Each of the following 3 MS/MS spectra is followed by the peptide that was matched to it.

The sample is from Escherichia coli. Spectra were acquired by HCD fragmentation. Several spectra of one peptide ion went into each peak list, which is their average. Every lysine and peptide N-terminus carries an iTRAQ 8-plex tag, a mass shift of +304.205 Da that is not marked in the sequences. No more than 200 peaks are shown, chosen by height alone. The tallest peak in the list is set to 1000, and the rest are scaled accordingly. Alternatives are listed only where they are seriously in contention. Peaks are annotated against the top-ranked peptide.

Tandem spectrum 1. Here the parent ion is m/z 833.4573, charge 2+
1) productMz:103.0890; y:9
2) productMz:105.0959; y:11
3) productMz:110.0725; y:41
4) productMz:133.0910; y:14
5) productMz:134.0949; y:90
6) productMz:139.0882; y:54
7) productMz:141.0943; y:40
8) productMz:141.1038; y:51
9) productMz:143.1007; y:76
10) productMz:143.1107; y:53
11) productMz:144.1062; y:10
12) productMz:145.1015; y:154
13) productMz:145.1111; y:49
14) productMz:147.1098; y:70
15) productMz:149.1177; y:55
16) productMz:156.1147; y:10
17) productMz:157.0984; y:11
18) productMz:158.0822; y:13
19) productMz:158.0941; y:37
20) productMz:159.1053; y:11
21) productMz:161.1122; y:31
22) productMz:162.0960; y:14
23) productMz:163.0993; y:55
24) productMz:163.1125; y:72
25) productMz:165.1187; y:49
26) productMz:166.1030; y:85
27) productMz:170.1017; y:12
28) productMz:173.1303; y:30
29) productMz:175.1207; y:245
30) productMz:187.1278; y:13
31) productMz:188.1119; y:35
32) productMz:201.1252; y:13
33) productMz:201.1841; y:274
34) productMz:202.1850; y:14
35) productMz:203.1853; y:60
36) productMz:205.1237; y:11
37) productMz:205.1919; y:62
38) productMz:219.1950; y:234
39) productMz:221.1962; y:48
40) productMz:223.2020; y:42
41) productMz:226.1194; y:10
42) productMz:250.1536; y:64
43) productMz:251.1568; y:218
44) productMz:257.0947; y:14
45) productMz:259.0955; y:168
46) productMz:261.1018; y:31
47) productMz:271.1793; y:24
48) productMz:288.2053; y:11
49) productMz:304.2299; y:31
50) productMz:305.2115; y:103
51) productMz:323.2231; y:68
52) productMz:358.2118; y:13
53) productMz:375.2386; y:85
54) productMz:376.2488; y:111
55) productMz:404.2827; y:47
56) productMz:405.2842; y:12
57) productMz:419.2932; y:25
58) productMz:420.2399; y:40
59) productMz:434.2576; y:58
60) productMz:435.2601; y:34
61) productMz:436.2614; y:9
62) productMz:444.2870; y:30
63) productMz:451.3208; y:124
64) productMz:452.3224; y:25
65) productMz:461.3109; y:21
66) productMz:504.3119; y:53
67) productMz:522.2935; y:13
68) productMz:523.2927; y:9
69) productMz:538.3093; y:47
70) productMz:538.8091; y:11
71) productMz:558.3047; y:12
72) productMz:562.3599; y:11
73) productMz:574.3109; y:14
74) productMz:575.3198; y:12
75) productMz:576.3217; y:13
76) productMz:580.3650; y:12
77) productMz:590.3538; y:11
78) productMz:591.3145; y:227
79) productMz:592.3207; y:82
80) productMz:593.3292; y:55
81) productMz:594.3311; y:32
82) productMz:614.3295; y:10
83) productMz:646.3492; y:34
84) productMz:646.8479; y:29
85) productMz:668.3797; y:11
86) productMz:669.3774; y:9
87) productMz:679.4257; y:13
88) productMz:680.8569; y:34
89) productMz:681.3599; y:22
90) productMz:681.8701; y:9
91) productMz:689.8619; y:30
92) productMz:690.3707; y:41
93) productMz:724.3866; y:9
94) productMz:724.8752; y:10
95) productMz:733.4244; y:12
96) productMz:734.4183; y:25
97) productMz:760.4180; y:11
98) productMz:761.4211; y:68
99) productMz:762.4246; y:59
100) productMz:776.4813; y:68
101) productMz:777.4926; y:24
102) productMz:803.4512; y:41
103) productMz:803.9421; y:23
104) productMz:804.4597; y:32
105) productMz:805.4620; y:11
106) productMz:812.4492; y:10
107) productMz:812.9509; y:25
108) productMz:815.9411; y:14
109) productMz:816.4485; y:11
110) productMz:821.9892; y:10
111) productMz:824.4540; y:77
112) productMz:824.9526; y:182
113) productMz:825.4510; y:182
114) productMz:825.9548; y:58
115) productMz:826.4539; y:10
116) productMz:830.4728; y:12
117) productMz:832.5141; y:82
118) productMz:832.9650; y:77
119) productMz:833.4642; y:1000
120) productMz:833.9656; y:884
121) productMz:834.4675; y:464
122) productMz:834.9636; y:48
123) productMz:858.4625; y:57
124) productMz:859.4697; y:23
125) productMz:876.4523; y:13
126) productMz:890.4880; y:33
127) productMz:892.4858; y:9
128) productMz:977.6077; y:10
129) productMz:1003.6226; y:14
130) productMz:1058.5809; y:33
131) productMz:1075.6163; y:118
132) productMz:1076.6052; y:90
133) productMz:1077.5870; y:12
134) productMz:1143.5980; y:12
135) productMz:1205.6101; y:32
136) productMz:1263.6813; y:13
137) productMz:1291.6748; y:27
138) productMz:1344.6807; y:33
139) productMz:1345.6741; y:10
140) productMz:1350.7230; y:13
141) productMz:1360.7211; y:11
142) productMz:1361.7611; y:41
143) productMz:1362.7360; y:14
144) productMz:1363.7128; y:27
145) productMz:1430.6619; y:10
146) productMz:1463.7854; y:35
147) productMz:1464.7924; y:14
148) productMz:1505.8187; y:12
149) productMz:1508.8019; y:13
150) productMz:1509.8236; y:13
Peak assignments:
- 175.1207: y1+ +R
- 288.2053: y2+ +I
- 375.2386: y3+ +S
- 591.3145: y5+ +SE
- 876.4523: y8+ +GLD
- 1205.6101: y11+ +ESL
- 461.3109: b1+ +R
- 590.3538: b2+ +E
- 1075.6163: b7+
- 538.3093: b7++
- 1291.6748: b9+ +SE
- 646.3492: b9++
- 689.8619: b10++ +S
- 158.0941: y1-NH3+
- 271.1793: y2-NH3+
- 358.2118: y3-NH3+
- 830.4728: b5-NH3+
- 1058.5809: b7-NH3+
- 1360.7211: b10-H2O+
- 680.8569: b10-H2O++
- 562.3599: a2+
- 1263.6813: a9+
- 824.4540: parent-H2O++
- 824.9526: parent-NH3++
- 833.4642: parent++
- 305.2115: tag ion
- 538.8091: b7++ iso1
- 592.3207: y5+ iso1
- 593.3292: y5+ iso2
- 594.3311: y5+ iso3
- 646.8479: b9++ iso1
- 681.3599: b10-H2O++ iso1
- 681.8701: b10-H2O++ iso2
- 690.3707: b10++ iso1
- 825.4510: parent-NH3++ iso1
- 825.9548: parent-NH3++ iso2
- 826.4539: parent-NH3++ iso3
- 833.9656: parent++ iso1
- 834.4675: parent++ iso2
- 834.9636: parent++ iso3
- 1076.6052: b7+ iso1
Putative peptide: RESLGLDSESIR
Reliability: 99%
Alternatives: none
Modified residues: only the fixed ones
Backbone bonds with an ion: 7 of 11
Taxon: Escherichia coli
Order taken from the database: S3-L4, G5-D7, S8-E9

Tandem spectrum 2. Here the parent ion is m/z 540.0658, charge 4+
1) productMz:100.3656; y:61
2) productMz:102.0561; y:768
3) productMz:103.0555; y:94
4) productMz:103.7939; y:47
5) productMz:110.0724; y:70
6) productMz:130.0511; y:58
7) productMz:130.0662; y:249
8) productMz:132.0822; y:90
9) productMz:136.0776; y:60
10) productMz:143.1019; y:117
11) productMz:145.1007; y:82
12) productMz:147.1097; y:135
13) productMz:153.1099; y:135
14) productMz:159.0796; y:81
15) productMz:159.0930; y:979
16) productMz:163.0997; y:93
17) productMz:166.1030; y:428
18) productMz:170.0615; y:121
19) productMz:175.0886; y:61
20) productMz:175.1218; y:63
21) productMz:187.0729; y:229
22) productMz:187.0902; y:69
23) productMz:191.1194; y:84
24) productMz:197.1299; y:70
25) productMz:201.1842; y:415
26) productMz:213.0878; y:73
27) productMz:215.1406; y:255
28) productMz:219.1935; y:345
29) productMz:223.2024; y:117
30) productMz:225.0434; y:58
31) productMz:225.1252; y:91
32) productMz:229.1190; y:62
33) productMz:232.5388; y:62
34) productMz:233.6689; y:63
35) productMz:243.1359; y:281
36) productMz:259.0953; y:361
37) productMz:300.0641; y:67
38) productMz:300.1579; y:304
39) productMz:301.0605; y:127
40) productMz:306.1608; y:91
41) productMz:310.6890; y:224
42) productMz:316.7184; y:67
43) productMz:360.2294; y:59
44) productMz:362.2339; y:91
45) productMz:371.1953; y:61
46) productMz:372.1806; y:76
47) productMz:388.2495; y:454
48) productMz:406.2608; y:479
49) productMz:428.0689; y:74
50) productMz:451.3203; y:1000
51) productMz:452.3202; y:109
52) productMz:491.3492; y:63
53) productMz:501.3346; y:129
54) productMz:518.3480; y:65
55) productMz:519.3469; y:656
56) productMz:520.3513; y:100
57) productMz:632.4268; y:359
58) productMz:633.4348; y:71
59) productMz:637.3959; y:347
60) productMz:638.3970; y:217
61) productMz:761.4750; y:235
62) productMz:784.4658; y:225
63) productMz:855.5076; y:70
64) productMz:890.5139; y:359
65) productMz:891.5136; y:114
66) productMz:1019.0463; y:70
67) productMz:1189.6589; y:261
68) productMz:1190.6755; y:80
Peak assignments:
- 451.3203: y1+ +K
- 637.3959: y2+ +W
- 784.4658: y3+ +F
- 855.5076: y4+ +A
- 406.2608: b1+ +T
- 519.3469: b2+ +I
- 632.4268: b3+ +L
- 761.4750: b4+ +E
- 890.5139: b5+ +E
- 1189.6589: b8+ +LGE
- 310.6890: y2-NH3++
- 501.3346: b2-H2O+
- 491.3492: a2+
- 159.0796: int GE-CO
- 187.0729: int GE
- 215.1406: int LE-CO
- 225.1252: int LE-H2O
- 243.1359: int LE
- 259.0953: int EE
- 300.1579: int ELG
- 371.1953: int GEIA
- 372.1806: int LEE
- 102.0561: imm(E)
- 159.0930: imm(W)
- 452.3202: y1+ iso1
- 520.3513: b2+ iso1
- 633.4348: b3+ iso1
- 638.3970: y2+ iso1
- 891.5136: b5+ iso1
- 1190.6755: b8+ iso1
Putative peptide: TILEELGEIAFWK
Reliability: 99%
Alternatives: none
Modified residues: only the fixed ones
Backbone bonds with an ion: 10 of 12
Taxon: Escherichia coli
Order taken from the database: L6-E8

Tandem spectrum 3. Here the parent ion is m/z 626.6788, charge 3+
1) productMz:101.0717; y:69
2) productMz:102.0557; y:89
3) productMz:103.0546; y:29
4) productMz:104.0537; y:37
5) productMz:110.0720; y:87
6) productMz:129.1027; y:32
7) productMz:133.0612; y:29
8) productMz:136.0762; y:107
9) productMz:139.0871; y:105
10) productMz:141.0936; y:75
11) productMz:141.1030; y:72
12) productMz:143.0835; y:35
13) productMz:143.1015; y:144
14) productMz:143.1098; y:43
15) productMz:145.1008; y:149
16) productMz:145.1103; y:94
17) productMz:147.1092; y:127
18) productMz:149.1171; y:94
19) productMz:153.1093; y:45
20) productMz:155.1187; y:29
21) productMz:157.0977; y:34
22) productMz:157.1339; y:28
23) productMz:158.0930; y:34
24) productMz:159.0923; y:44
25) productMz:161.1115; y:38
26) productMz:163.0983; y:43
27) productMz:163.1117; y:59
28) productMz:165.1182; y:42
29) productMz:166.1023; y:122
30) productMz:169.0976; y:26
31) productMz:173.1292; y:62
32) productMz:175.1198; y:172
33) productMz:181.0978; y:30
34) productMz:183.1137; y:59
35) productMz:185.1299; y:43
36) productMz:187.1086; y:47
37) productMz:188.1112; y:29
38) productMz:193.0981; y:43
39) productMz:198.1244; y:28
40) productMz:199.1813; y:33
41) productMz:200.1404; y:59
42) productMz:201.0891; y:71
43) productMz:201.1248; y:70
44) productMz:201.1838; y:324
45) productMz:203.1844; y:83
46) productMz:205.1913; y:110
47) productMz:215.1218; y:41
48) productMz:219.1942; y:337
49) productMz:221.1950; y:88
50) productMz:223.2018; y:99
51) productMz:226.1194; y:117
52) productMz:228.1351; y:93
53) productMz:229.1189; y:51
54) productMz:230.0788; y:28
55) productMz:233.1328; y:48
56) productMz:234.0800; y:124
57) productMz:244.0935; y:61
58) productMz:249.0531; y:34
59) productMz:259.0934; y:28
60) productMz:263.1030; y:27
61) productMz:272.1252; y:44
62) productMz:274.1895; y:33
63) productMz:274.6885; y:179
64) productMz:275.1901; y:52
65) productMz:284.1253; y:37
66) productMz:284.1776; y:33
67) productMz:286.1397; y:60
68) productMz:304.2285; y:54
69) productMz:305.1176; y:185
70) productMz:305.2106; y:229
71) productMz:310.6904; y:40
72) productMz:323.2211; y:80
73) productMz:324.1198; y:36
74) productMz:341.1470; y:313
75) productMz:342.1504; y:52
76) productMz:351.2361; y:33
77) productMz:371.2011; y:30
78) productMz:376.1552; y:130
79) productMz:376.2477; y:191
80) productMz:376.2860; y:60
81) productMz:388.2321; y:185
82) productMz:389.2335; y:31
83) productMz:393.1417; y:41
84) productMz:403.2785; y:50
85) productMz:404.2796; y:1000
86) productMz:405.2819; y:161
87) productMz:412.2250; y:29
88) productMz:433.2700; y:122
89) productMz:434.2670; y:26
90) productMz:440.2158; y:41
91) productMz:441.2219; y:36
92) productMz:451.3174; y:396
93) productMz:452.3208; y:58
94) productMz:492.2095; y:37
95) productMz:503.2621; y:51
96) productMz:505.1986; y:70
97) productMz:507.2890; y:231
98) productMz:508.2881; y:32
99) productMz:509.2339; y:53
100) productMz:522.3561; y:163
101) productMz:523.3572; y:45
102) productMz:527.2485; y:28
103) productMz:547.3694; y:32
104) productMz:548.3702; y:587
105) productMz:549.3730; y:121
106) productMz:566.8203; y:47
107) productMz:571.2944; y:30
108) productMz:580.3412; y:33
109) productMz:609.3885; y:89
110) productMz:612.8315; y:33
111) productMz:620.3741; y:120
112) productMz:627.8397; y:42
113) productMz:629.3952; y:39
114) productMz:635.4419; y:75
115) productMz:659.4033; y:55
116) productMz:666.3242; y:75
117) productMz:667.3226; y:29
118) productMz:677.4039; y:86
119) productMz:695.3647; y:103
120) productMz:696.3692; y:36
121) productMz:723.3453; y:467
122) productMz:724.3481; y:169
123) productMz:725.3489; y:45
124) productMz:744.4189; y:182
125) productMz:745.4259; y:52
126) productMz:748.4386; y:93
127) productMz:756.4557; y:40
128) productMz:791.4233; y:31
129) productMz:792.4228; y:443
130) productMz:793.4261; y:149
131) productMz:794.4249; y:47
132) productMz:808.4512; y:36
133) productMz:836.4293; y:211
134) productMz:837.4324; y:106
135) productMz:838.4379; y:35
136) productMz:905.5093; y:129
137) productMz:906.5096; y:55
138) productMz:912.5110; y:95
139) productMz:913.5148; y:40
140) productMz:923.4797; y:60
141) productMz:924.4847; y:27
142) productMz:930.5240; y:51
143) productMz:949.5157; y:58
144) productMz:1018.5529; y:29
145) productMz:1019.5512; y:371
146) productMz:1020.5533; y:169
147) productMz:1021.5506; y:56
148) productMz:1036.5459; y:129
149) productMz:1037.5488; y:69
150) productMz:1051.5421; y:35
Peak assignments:
- 451.3174: y1+ +K
- 522.3561: y2+ +A
- 609.3885: y3+ +S
- 756.4557: y4+ +F
- 433.2700: b1+ +Q
- 580.3412: b2+ +F
- 695.3647: b3+ +D
- 808.4512: b4+ +L
- 923.4797: b5+ +D
- 1051.5421: b6+ +Q
- 791.4233: b4-NH3+
- 101.0717: imm(Q)
- 305.2106: tag ion
- 434.2670: b1+ iso1
- 452.3208: y1+ iso1
- 523.3572: y2+ iso1
- 696.3692: b3+ iso1
- 924.4847: b5+ iso1
Putative peptide: QFDLDQAFSAK
Reliability: 90%
Alternatives: none
Modified residues: only the fixed ones
Backbone bonds with an ion: 10 of 10
Taxon: Escherichia coli
Order taken from the database: none